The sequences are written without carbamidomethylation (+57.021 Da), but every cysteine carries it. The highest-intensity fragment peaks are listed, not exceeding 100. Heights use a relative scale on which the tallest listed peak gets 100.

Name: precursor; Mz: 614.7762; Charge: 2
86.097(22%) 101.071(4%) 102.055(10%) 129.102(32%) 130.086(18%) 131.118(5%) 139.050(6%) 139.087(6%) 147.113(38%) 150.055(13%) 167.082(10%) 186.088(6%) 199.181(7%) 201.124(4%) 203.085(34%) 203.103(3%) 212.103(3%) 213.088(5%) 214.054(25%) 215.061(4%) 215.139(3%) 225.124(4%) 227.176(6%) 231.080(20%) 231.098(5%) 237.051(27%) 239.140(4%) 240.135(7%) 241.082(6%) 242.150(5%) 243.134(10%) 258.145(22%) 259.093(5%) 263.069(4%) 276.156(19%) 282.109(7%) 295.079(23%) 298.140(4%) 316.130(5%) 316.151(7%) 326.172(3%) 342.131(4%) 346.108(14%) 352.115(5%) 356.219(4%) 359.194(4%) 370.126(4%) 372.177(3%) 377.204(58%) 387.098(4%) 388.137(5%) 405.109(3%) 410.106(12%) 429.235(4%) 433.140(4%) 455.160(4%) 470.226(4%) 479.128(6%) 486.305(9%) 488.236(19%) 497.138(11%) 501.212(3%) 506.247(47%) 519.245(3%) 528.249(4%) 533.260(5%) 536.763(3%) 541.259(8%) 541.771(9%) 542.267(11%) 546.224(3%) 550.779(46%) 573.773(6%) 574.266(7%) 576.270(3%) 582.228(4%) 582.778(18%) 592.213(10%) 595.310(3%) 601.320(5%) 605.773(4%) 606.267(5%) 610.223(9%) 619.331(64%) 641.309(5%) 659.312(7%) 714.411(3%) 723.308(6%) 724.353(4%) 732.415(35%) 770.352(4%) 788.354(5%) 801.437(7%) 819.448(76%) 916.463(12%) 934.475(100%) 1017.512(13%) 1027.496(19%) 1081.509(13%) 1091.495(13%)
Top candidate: M(ox)M(ox)DSLLETEK
Estimated confidence: confident, 99%
PTMs: oxidation on M1 and oxidation on M2 | Chemical formula: C49H85N11O21S2 | Precursor mass error: +1.3 ppm | Cleavages seen: 9 of 9
Annotated peaks:
- y8, 934.48
- y7, 819.45
- y5, 619.33
- y3, 377.20
- y4, 506.25
- y1, 147.11
- y6, 732.42
- y1-H2O, 129.10
- b2, 295.08
- Imm-L/I, 86.10
- y2-H2O, 258.15
- b2-CH4SO, 231.08
- y2, 276.16
- y4-H2O, 488.24
- y1-NH3, 130.09
- p-CH4SO++, 582.78
- b3-CH4SO, 346.11
- y9-CH4SO, 1017.51
- y9, 1081.51
- y8-H2O, 916.46
- b3, 410.11
- b4, 497.14
- internal LE, 243.13
- Imm-E, 102.06
- b5-H2O, 592.21
- b5, 610.22
- y9++, 541.26
- internal DSL, 316.15
- internal LL-CO, 199.18
- y7-H2O, 801.44
- b6-CH4SO, 659.31
- b4-H2O, 479.13
- b6, 723.31
- internal LL, 227.18
- y5-H2O, 601.32
- b7-CH4SO, 788.35
- p-NH3++, 606.27
- internal ET-H2O, 213.09
- internal ET, 231.10
- y3-H2O, 359.19
- b4-CH4SO, 433.14
- a5, 582.23
- internal M(ox)D, 263.07
- internal DSL-H2O, 298.14
- internal LLE, 356.22
- internal DSLL, 429.24
- internal LE-H2O, 225.12
- internal SL, 201.12
- p-H2O++, 605.77
- y6-H2O, 714.41
- internal ET-CO, 203.10
- b5-CH4SO, 546.22
- internal LE-CO, 215.14

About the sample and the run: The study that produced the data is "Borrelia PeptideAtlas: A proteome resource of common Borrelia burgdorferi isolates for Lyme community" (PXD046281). The analysed material came from Borreliella burgdorferi. Recorded for this sample: run type: fraction series; strain: B31-5A4; extract: total proteome, high pH reversed-phase fractionation; fraction: fraction 6.